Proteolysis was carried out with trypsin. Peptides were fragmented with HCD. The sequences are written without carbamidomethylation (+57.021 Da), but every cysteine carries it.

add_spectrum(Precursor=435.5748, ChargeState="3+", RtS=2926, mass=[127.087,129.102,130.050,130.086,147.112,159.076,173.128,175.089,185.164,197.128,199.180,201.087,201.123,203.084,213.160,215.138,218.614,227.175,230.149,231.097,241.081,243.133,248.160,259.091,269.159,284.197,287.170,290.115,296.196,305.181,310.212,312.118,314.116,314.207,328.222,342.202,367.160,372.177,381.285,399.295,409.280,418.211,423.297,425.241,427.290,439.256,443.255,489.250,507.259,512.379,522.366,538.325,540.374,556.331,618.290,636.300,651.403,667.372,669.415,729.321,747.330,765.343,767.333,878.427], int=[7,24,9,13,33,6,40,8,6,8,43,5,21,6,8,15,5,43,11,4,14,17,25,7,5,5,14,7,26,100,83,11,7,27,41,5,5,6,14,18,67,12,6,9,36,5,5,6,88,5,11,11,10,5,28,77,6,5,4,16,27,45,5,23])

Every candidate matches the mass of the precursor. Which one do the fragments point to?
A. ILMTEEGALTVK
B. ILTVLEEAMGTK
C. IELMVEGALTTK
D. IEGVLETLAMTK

Answer: B
Counting the matched b and y ions gives 2 for A, 14 for B, 3 for C and 3 for D.

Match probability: 0.99
Interpreted peaks: y1-H2O 129.102, y1-NH3 130.086, y1 147.112, internal GT 159.076, internal TV-CO 173.128, internal AM-CO 175.089, internal VL-CO 185.164, internal LT-H2O 197.128, a2 199.180, internal EA 201.087, internal TV 201.123, internal AM 203.084, internal VL 213.160, internal LT 215.138, y4++ 218.614, b2 227.175, y2-H2O 230.149, internal EE-CO 231.097, internal EE-H2O 241.081, internal LE 243.133, y2 248.160, internal EE 259.091, y3-H2O 287.170, internal MGT 290.115, internal LTV-H2O 296.196, y3 305.181, b3-H2O 310.212, internal LTV 314.207, b3 328.222, internal VLE 342.202, internal LEE 372.177, a4 399.295, b4-H2O 409.280, y4-H2O 418.211, b4 427.290, y9++ 489.250, y5 507.259, a5 512.379, b5-H2O 522.366, b5 540.374, y6-H2O 618.290, y6 636.300, b6-H2O 651.403, b6 669.415, y7-H2O 747.330, y7 765.343, y8 878.427